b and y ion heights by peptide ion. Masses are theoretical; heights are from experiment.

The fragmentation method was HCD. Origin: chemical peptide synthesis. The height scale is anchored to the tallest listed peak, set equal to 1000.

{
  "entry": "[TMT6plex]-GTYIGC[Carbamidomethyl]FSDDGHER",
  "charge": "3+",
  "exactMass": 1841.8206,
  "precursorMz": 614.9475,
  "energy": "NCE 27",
  "mz": [175.119,221.114,249.625,304.162,307.138,364.652,388.239,408.168,441.220,481.702,498.242,551.303,561.717,590.228,613.269,646.770,664.387,721.408,728.296,770.340,815.328,834.862,881.439,962.396,1028.507,1122.427,1179.448,1230.566,1402.615],
  "h": [180,20,80,100,110,70,90,250,100,300,310,1000,170,190,290,30,540,590,340,30,730,30,390,360,50,60,140,10,10],
  "annotation": ["y1","y3^2","y4^2","y2","y5^2","y6^2","b2","y7^2","y3","y8^2","y4","b3","y9^2","y10^2","y5","y11^2","b4","b5","y6","b12^2","y7","b13^2","b6","y8","b7","y9","y10","b9","b11"]
}

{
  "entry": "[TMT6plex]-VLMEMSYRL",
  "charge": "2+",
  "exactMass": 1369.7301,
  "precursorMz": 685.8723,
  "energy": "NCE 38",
  "mz": [132.102,288.203,329.239,442.323,451.266,538.298,573.363,620.325,669.339,702.406,798.381,833.446,920.478,929.422,1042.506,1083.542],
  "h": [50,100,1000,540,80,80,490,380,410,950,140,410,470,510,570,70],
  "annotation": ["y1","y2","b1","b2","y3","y4","b3","b8^2","y5","b4","y6","b5","b6","y7","y8","b7"]
}

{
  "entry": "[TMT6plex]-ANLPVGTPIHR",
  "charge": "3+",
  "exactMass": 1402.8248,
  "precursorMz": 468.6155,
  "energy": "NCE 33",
  "mz": [175.119,261.661,301.207,312.178,415.250,425.262,438.756,522.315,528.334,623.362,625.387,680.384,724.456,779.452,781.477,876.505,882.525],
  "h": [110,150,30,90,430,50,20,380,1000,40,10,330,40,80,60,30,10],
  "annotation": ["y1","y4^2","b1","y2","b2","y3","y8^2","y4","b3","y5","b4","y6","b5","y7","b6","y8","b7"]
}

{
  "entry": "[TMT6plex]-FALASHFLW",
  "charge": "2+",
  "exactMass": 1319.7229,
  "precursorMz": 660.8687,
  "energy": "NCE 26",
  "mz": [205.097,318.181,428.748,465.250,502.282,558.824,561.360,602.309,632.397,689.341,719.429,856.488,1003.556],
  "h": [40,40,600,20,1000,660,20,10,50,10,170,130,50],
  "annotation": ["y1","y2","b6^2","y3","b7^2","b8^2","b3","y4","b4","y5","b5","b6","b7"]
}

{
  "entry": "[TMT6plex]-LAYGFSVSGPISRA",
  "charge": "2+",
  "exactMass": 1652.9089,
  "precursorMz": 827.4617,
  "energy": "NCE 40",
  "mz": [246.156,333.188,343.254,414.291,437.243,446.272,543.325,577.355,600.346,634.376,687.378,781.445,786.447,868.477,873.479,1054.577,1077.569,1111.599,1208.651,1240.632,1311.669],
  "h": [60,90,1000,720,90,190,120,240,170,320,140,230,70,370,150,130,360,180,60,330,310],
  "annotation": ["y2","y3","b1","b2","y9^2","y4","y5","b3","y6","b4","y7","b5","y8","b6","y9","b8","y11","b9","b10","y12","y13"]
}

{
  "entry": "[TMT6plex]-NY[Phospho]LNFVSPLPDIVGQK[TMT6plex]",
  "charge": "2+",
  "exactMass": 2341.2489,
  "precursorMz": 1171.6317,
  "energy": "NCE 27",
  "mz": [344.213,376.276,504.334,561.356,587.243,660.424,700.327,773.508,814.370,888.535,961.438,985.588,1060.507,1147.539,1195.725,1282.757,1357.675,1381.825,1528.894,1569.755,1642.937,1682.839,1781.908,1966.988],
  "h": [90,380,90,570,120,150,240,440,230,30,300,810,1000,350,760,890,460,180,70,170,60,50,110,40],
  "annotation": ["b1","y1","y2","y3","b2","y4","b3","y5","b4","y6","b5","y7","b6","b7","y9","y10","b9","y11","y12","b11","y13","b12","b13","b15"]
}

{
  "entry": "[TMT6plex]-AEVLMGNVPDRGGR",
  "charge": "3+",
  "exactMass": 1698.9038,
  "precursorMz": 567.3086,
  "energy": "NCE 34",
  "mz": [175.119,223.135,232.140,280.649,289.162,301.207,329.175,378.709,430.250,435.731,445.263,464.241,529.318,529.762,586.304,635.838,642.402,657.343,700.359,706.382,763.403,830.464,944.507,1043.576,1255.655],
  "h": [220,1000,20,10,120,80,210,70,190,40,120,60,380,70,110,200,530,170,140,40,160,160,260,50,60],
  "annotation": ["y1","y4^2","y2","y5^2","y3","b1","y6^2","y7^2","b2","y8^2","y4","y9^2","b3","y10^2","y11^2","y12^2","b4","y6","y13^2","b11^2","b13^2","b6","b7","b8","b10"]
}

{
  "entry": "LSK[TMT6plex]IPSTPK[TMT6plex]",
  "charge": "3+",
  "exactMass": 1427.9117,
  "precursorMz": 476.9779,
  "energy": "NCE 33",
  "mz": [201.123,237.168,279.694,287.692,336.236,376.276,379.734,384.763,428.279,473.328,478.803,558.381,574.376,614.905,658.421,661.408,671.465,758.461,855.550,956.598],
  "h": [60,200,70,50,10,160,170,30,30,990,10,1000,150,20,30,210,340,700,10,10],
  "annotation": ["b2","y2^2","b3^2","y3^2","b4^2","y1","y5^2","b5^2","b6^2","y2","b7^2","b3","y3","y7^2","y8^2","y4","b4","y5","b6","b7"]
}

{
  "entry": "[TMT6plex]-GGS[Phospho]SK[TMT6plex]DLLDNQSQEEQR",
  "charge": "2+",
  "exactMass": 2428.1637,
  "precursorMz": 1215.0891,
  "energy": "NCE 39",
  "mz": [175.119,287.192,303.178,344.213,432.220,561.263,689.321,776.353,904.412,916.471,959.987,1018.455,1133.482,1246.566,1359.650],
  "h": [320,90,490,130,210,110,100,110,60,40,100,1000,110,60,200],
  "annotation": ["y1","b1","y2","b2","y3","y4","y5","y6","y7","y13^2","y14^2","y8","y9","y10","y11"]
}

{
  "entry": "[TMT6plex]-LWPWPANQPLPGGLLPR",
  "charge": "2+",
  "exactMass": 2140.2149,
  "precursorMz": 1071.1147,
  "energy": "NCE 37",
  "mz": [175.119,272.172,343.254,385.256,498.340,529.334,555.361,612.383,626.386,665.385,709.436,812.466,822.520,919.572,980.556,1047.631,1094.599,1161.674,1222.657,1232.711,1329.764,1432.794,1515.843,1612.896,1798.975,1967.110],
  "h": [40,90,1000,30,20,540,20,20,70,10,210,140,20,310,20,60,30,70,40,60,530,10,90,560,100,10],
  "annotation": ["y1","y2","b1","y3","y4","b2","y5","y6","b3","y13^2","y7","b4","y8","y9","b6","y10","b7","y11","b8","y12","y13","b10","y14","y15","y16","b16"]
}

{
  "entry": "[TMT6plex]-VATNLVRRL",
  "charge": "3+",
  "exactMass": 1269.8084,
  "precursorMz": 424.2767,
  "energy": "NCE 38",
  "mz": [132.102,272.190,288.203,328.732,329.239,385.753,400.276,436.277,444.304,471.796,492.314,501.323,543.373,615.366,728.450,770.500,827.519,871.547,942.584],
  "h": [20,70,140,40,540,30,960,50,20,230,150,1000,40,520,90,30,20,20,30],
  "annotation": ["y1","y4^2","y2","y5^2","b1","y6^2","b2","y7^2","y3","y8^2","b7^2","b3","y4","b4","b5","y6","b6","y7","y8"]
}

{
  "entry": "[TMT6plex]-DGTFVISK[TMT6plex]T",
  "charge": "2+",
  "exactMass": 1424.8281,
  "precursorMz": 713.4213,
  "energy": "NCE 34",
  "mz": [345.197,402.219,477.323,503.266,564.355,650.335,653.892,677.440,749.403,776.508,862.487,923.576,949.519,1024.624,1081.646],
  "h": [940,260,300,570,850,940,570,610,1000,280,510,190,150,60,220],
  "annotation": ["b1","b2","y2","b3","y3","b4","b8^2","y4","b5","y5","b6","y6","b7","y7","y8"]
}

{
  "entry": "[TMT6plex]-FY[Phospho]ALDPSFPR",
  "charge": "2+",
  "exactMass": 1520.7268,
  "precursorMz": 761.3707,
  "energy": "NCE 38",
  "mz": [175.119,272.172,377.239,419.240,603.325,620.268,691.305,804.389,919.416],
  "h": [30,70,60,20,1000,40,50,50,430],
  "annotation": ["y1","y2","b1","y3","y5","b2","b3","b4","b5"]
}